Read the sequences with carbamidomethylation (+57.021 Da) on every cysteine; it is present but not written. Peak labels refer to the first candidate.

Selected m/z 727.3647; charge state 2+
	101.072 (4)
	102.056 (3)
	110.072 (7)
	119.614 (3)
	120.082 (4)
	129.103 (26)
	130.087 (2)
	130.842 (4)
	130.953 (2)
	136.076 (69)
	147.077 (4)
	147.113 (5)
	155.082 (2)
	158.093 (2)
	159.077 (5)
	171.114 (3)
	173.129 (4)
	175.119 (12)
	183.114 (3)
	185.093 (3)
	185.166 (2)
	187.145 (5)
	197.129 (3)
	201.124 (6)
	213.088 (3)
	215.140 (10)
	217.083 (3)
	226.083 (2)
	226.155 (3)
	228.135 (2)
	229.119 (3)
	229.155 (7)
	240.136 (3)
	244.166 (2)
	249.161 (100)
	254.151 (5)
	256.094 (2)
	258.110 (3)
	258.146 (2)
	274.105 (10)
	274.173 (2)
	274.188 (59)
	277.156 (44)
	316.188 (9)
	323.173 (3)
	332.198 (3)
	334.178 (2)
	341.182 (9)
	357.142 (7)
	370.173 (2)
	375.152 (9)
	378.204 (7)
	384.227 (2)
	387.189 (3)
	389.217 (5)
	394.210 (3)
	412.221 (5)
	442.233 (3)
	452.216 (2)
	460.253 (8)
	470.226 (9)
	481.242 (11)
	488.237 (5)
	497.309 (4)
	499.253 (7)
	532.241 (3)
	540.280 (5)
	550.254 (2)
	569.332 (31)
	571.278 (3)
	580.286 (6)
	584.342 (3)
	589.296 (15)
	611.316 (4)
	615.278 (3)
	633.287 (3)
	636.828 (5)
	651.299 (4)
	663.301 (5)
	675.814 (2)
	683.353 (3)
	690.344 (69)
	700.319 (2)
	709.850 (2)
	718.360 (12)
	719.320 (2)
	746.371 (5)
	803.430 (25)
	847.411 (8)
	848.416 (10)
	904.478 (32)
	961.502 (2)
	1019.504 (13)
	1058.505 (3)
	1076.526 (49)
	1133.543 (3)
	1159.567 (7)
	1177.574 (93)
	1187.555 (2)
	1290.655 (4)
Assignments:
* 175.119 = y1 +R
* 274.188 = y2 +V
* 389.217 = y3 +D
* 460.253 = y4 +A
* 589.296 = y5 +E
* 690.344 = y6 +T
* 803.430 = y7 +I
* 904.478 = y8 +T
* 1019.504 = y9 +D
* 1076.526 = y10 +G
* 1177.574 = y11 +T
* 1290.655 = y12 +L
* 277.156 = b2 +YL
* 378.204 = b3 +T
* 550.254 = b5 +GD
* 651.299 = b6 +T
* 158.093 = y1-NH3
* 1058.505 = y10-H2O
* 1159.567 = y11-H2O
* 580.286 = y11-H2O++
* 636.828 = y12-H2O++
* 532.241 = b5-H2O
* 633.287 = b6-H2O
* 746.371 = b7-H2O
* 249.161 = a2
* 718.360 = parent-H2O++
* 159.077 = internal TG
* 187.145 = internal LT-CO
* 197.129 = internal LT-H2O
* 215.140 = internal LT
* 217.083 = internal DT
* 256.094 = internal TGD-H2O
* 274.105 = internal TGD
* 316.188 = internal TIT
* 375.152 = internal TGDT
* 387.189 = internal LTGD
* 102.056 = imm E
* 136.076 = imm Y
Proposed peptides: {"YLTGDTITEADVR": "99%"}
Formula: C62H100N16O24
Intensity explained: 71%
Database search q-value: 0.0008
Order taken from the database: none

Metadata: Proteins were cut into peptides with trypsin. Spectra were recorded on Q Exactive using HCD fragmentation.